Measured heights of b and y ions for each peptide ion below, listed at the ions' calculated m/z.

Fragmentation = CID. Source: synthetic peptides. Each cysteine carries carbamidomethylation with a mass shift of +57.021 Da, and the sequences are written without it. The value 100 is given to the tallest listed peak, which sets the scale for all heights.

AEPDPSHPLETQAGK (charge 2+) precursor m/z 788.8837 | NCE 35
peak 275.171 1 (y_3)
peak 298.140 1 (b_3)
peak 403.230 1 (y_4)
peak 413.167 1 (b_4)
peak 416.185 1 (b_8++)
peak 422.232 1 (y_8++)
peak 472.727 1 (b_9++)
peak 490.762 4 (y_9++)
peak 504.278 4 (y_5)
peak 534.278 6 (y_10++)
peak 537.249 1 (b_10++)
peak 582.804 48 (y_11++)
peak 597.251 1 (b_6)
peak 633.320 2 (y_6)
peak 640.318 1 (y_12++)
peak 687.320 1 (b_13++)
peak 688.844 100 (y_13++)
peak 715.831 1 (b_14++)
peak 734.310 10 (b_7)
peak 746.404 2 (y_7)
peak 753.365 1 (y_14++)
peak 843.457 28 (y_8)
peak 944.447 1 (b_9)
peak 980.516 4 (y_9)
peak 1067.548 2 (y_10)
peak 1073.490 4 (b_10)
peak 1164.601 12 (y_11)
peak 1174.537 1 (b_11)
peak 1279.628 1 (y_12)
peak 1302.596 1 (b_12)
peak 1373.633 2 (b_13)
peak 1376.680 3 (y_13)
peak 1430.655 1 (b_14)

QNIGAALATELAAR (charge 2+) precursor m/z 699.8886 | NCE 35
peak 243.109 6 (b_2)
peak 246.156 7 (y_2)
peak 317.193 10 (y_3)
peak 356.193 13 (b_3)
peak 366.206 1 (y_7++)
peak 413.214 3 (b_4)
peak 430.277 15 (y_4)
peak 458.267 1 (y_9++)
peak 484.251 7 (b_5)
peak 522.296 1 (y_11++)
peak 555.289 11 (b_6)
peak 559.320 19 (y_5)
peak 578.838 6 (y_12++)
peak 660.367 56 (y_6)
peak 668.373 12 (b_7)
peak 731.405 100 (y_7)
peak 739.410 8 (b_8)
peak 840.457 4 (b_9)
peak 844.489 78 (y_8)
peak 915.526 72 (y_9)
peak 969.500 4 (b_10)
peak 986.563 15 (y_10)
peak 1043.584 72 (y_11)
peak 1082.584 5 (b_11)
peak 1153.621 6 (b_12)
peak 1156.668 20 (y_12)
peak 1224.658 4 (b_13)
peak 1270.711 1 (y_13)

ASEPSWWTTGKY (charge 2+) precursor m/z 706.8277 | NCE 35
peak 288.119 6 (b_3)
peak 310.176 5 (y_2)
peak 367.198 15 (y_3)
peak 378.190 1 (y_6++)
peak 385.172 1 (b_4)
peak 468.245 22 (y_4)
peak 471.229 1 (y_7++)
peak 472.204 3 (b_5)
peak 514.745 1 (y_8++)
peak 563.272 100 (y_9++)
peak 569.293 40 (y_5)
peak 616.291 8 (b_11++)
peak 627.793 21 (y_10++)
peak 658.283 27 (b_6)
peak 671.309 6 (y_11++)
peak 755.372 34 (y_6)
peak 844.362 19 (b_7)
peak 941.452 9 (y_7)
peak 945.410 12 (b_8)
peak 1028.484 13 (y_8)
peak 1046.458 8 (b_9)
peak 1103.479 4 (b_10)
peak 1125.536 100 (y_9)
peak 1231.574 5 (b_11)
peak 1254.579 7 (y_10)
peak 1341.611 1 (y_11)

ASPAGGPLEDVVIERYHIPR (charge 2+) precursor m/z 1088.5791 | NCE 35
peak 327.166 1 (b_4)
peak 384.188 1 (b_5)
peak 385.256 3 (y_3)
peak 441.209 2 (b_6)
peak 522.315 13 (y_4)
peak 538.262 1 (b_7)
peak 641.375 71 (y_10++)
peak 651.346 3 (b_8)
peak 685.378 30 (y_5)
peak 698.888 26 (y_11++)
peak 763.410 4 (y_12++)
peak 780.389 7 (b_9)
peak 841.479 42 (y_6)
peak 895.416 23 (b_10)
peak 896.455 33 (b_17++)
peak 896.989 33 (y_15++)
peak 925.500 18 (y_16++)
peak 952.997 20 (b_18++)
peak 961.018 5 (y_17++)
peak 970.522 8 (y_7)
peak 994.484 6 (b_11)
peak 1009.545 45 (y_18++)
peak 1053.061 4 (y_19++)
peak 1093.552 1 (b_12)
peak 1182.674 6 (y_9)
peak 1206.636 3 (b_13)
peak 1281.743 100 (y_10)
peak 1335.679 7 (b_14)
peak 1396.770 14 (y_11)
peak 1491.780 10 (b_15)
peak 1525.812 1 (y_12)
peak 1638.896 1 (y_13)
peak 1654.844 5 (b_16)
peak 1791.902 8 (b_17)
peak 1792.970 5 (y_15)
peak 1849.992 1 (y_16)
peak 1904.986 18 (b_18)

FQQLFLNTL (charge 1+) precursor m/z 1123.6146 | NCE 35
peak 347.193 1 (y_3)
peak 404.193 7 (b_3)
peak 460.277 1 (y_4)
peak 517.277 12 (b_4)
peak 607.345 13 (y_5)
peak 664.345 56 (b_5)
peak 720.429 13 (y_6)
peak 777.429 100 (b_6)
peak 848.488 19 (y_7)
peak 891.472 51 (b_7)
peak 976.546 6 (y_8)
peak 992.520 90 (b_8)

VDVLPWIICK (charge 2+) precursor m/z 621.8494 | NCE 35
peak 215.103 3 (b_2)
peak 307.143 3 (y_2)
peak 314.171 24 (b_3)
peak 360.199 1 (y_5++)
peak 408.725 7 (y_6++)
peak 420.228 4 (y_3)
peak 427.255 20 (b_4)
peak 524.308 1 (b_5)
peak 533.312 2 (y_4)
peak 572.315 1 (y_9++)
peak 710.387 1 (b_6)
peak 719.391 2 (y_5)
peak 816.444 100 (y_6)
peak 823.471 4 (b_7)
peak 929.528 14 (y_7)
peak 936.555 3 (b_8)
peak 1028.596 8 (y_8)
peak 1096.586 3 (b_9)
peak 1143.623 1 (y_9)